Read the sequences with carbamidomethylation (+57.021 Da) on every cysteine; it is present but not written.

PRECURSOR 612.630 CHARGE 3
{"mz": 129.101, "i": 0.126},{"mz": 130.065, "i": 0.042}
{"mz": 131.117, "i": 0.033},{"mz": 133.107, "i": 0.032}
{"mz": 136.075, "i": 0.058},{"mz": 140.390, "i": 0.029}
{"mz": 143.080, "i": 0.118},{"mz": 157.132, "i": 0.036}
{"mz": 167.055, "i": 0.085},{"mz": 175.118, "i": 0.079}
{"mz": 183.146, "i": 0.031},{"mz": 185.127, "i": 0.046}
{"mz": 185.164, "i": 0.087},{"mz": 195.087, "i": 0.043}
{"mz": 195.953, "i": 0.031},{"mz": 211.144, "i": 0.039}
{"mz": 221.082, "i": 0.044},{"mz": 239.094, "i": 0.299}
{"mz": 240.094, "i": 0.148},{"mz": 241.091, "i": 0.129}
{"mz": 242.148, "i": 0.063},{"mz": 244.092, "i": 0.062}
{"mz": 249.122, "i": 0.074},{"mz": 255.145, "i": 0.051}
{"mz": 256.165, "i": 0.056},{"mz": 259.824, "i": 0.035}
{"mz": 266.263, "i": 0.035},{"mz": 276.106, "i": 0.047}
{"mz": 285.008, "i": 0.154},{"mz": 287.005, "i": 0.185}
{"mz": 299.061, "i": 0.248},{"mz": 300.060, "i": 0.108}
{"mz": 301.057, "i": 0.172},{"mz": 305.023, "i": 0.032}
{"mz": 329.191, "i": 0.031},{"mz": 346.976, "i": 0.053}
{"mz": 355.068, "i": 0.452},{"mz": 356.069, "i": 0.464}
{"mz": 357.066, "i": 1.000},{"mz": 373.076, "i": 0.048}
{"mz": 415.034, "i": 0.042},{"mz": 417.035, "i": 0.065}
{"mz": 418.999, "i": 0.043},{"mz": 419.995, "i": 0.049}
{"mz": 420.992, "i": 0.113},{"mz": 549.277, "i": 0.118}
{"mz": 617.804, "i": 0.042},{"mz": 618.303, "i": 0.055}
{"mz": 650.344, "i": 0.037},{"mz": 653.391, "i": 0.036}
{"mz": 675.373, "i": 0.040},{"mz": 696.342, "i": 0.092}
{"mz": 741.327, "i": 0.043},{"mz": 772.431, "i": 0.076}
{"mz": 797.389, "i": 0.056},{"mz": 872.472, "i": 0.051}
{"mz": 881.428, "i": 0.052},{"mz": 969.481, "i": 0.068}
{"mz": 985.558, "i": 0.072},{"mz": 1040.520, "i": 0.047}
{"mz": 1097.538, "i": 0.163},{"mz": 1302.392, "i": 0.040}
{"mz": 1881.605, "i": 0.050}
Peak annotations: y_1 +R at 175.118, y_3 +GP at 329.191, y_5 +GY at 549.277, y_6 +F at 696.342, y_7 +T at 797.389, y_9 +AT at 969.481, y_10 +A at 1040.520, y_11 +G at 1097.538, y_12 2+ +H at 617.804, y_14 2+ +SC at 741.327, b_2 +AA at 143.080, b_3 +L at 256.165, y_2-NH3 at 255.145, y_8-NH3 at 881.428, imm Y at 136.075, y_12 2+ isotope at 618.303
Sequences that fit:
1. AALVSCHGAATTFGYGPR [high, 99%]
Mods: only the fixed ones
Formula: C80H122N24O24S
Calculated mass: 1834.8785 Da
Source protein: Glucose-6-phosphate isomerase (NITMOv2_0275, A0A0K2G769)
Position in protein: 446-463
Organism: Nitrospira moscoviensis
Observed mass: 1834.868 Da

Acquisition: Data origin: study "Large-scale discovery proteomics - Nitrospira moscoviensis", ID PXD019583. The sample originates from Nitrospira moscoviensis. Conditions of this sample: run type: fraction series; strain: M-1; genome: NZ_CP011801.1; material: cells; medium: NOB mineral salts medium with nitrite; setting: membrane bioreactor, steady state; extract: soluble protein fraction, high pH reversed-phase fractionated; fraction: high pH fraction 6. Digestion enzyme: trypsin. Instrument for these spectra: Q Exactive.